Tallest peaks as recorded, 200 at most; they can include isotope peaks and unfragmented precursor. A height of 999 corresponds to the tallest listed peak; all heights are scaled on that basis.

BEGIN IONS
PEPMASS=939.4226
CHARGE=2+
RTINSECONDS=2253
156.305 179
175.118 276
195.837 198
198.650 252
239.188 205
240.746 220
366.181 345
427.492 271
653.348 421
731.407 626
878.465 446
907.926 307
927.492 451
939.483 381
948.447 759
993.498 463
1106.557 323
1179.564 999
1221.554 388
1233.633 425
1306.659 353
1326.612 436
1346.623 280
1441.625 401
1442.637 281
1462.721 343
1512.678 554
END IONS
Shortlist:
#1 AFFADM(ox)GEDFSVEQLR	very strong
Monoisotopic mass: 1876.8302 Da | Explained intensity: 46% | Protein match: FeS cluster assembly protein SufD (sufD, A0A0D8FYZ7) | Protein positions: 371-386 | Organism: Ferrimicrobium acidiphilum
Labelled peaks: 175.118 -> y1 | 366.181 -> b3 | 731.407 -> y6 | 878.465 -> y7 | 993.498 -> y8 | 1179.564 -> y10 | 1326.612 -> y11 | 1441.625 -> y12 | 1442.637 -> y12 isotope | 1512.678 -> y13

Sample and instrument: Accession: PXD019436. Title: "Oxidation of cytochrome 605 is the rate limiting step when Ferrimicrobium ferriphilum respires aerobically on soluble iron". Sample species: Ferrimicrobium acidiphilum DSM 19497. Recorded for this sample: strain: DSM 19497; material: cells. Proteins were proteolysed with trypsin. Instrument: Orbitrap Fusion; fragmentation: HCD.